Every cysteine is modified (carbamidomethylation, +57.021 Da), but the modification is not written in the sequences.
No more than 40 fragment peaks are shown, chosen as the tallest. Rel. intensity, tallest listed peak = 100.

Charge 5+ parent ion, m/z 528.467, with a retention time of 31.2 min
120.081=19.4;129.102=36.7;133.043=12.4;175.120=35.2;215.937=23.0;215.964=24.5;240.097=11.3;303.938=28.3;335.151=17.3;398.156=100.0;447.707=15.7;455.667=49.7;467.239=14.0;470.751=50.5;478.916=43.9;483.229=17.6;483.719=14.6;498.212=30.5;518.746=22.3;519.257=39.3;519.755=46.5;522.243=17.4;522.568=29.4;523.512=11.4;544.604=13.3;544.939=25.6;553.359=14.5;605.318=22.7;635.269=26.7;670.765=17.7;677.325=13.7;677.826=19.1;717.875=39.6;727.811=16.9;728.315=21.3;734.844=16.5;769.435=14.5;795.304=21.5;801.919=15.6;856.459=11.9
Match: HRDDTTPAAAPAPQGLEHGKRPCR 90%
Molecular formula: C109H176N40O35S; Bond coverage: 7 of 23; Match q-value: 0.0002; Protein's organism: Mus musculus; Measured neutral mass: 2637.299 Da
Assigned peaks: 478.916 y12 3+ | 717.875 y12 2+ | 175.120 y1 | 605.318 y10 2+ | 518.746 b10 2+ | 483.229 b9 2+ | 335.151 y2 | 734.844 b15-H2O 2+ | 447.707 b8 2+ | 801.919 y14 2+ | 133.043 C(cam) immonium

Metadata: The sample was obtained from Mus musculus. The sample: genotype: wild type; health: healthy. Proteins were digested with trypsin. Measured on Q Exactive HF-X (HCD).